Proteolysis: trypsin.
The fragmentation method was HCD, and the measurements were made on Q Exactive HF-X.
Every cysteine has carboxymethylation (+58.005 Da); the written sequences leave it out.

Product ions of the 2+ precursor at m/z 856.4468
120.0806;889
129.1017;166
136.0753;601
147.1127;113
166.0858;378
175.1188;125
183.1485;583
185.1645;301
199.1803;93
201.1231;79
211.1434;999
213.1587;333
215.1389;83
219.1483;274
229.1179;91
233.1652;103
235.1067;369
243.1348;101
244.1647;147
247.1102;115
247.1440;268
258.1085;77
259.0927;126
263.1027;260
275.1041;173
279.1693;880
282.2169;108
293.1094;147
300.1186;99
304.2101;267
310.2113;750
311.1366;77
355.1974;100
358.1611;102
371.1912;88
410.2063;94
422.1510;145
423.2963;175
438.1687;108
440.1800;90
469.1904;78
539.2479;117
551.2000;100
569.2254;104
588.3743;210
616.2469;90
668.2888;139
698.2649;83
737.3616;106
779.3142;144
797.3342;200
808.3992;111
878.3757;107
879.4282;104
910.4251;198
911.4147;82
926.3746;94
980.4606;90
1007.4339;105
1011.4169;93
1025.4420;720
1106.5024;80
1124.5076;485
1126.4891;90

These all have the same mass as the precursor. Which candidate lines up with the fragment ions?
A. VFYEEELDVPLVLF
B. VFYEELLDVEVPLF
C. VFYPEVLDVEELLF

VFYEEELDVPLVLF, labeled A.

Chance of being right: 0.99
Peak annotations: immonium F (120.0806); immonium Y (136.0753); y1 (166.0858); internal PL-CO (183.1485); internal LV-CO (185.1645); internal LD-CO (201.1231); internal PL (211.1434); internal LV (213.1587); internal EL-CO (215.1389); a2 (219.1483); internal LD (229.1179); internal EL (243.1348); b2 (247.1440); internal EE (259.0927); y2 (279.1693); internal VPL (310.2113); internal FY (311.1366); internal ELD (358.1611); b3 (410.2063); internal YEE (422.1510); internal PLVL (423.2963); internal FYE (440.1800); b4 (539.2479); internal YEEE (551.2000); internal FYEE (569.2254); y5 (588.3743); b5 (668.2888); b6 (797.3342); b7 (910.4251); b8-H2O (1007.4339); b8 (1025.4420); b9-H2O (1106.5024); b9 (1124.5076)